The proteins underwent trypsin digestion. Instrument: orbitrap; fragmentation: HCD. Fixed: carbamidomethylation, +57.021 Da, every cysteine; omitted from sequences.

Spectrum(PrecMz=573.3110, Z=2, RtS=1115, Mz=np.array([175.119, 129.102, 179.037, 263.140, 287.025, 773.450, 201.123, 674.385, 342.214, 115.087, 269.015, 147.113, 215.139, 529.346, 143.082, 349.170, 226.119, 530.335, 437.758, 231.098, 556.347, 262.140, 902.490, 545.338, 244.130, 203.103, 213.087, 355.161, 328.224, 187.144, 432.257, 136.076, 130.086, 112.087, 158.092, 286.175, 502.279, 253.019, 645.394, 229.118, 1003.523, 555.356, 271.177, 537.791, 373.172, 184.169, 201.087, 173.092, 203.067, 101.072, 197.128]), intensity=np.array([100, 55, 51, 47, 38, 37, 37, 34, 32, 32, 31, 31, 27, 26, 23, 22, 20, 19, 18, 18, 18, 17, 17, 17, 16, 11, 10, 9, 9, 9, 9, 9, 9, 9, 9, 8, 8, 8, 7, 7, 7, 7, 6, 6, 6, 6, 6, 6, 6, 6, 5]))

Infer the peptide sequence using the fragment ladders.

For the precursor at m/z 573.3110 in charge state 2+, the neutral mass is 1144.607 Da.

y ions: C-terminus first, starting mass water plus a proton (19.018):
y1 175.119: +156.101 = R
y3 432.257: +257.138 = tentatively E + K, or R + T, order unknown
y4 545.338: +113.081 = L/I
y5 674.385: +129.047 = E
y6 773.450: +99.065 = V
y7 902.490: +129.040 = E
y8 1003.523: +101.033 = T
Taking the last y ion from MH+ leaves 142.09 = possibly A + A

Take a proton (1.007) as the start and read the b series from the N-terminus:
b2 143.082: +142.075 = possibly A + A
b3 244.130: +101.048 = T
b4 373.172: +129.042 = E

From these steps alone: (142.075 Da)TEVEL(257.138 Da)R. Any L could be I.

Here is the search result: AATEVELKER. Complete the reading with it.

AA weighs 142.074, for the gap of 142.075.
KE weighs 257.138, for the gap of 257.138.
Calculated mass 1144.609 Da; observed 1144.607 Da.

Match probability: 0.99
Peaks accounted for: 112.09 imm R-NH3, 115.09 a2+, 143.08 b2+, 158.09 y1-NH3+, 175.12 y1+, 226.12 b3-H2O+, 244.13 b3+, 355.16 b4-H2O+, 373.17 b4+, 432.26 y3+, 502.28 y8++, 537.79 y9++, 545.34 y4+, 674.39 y5+, 773.45 y6+, 902.49 y7+, 1003.52 y8+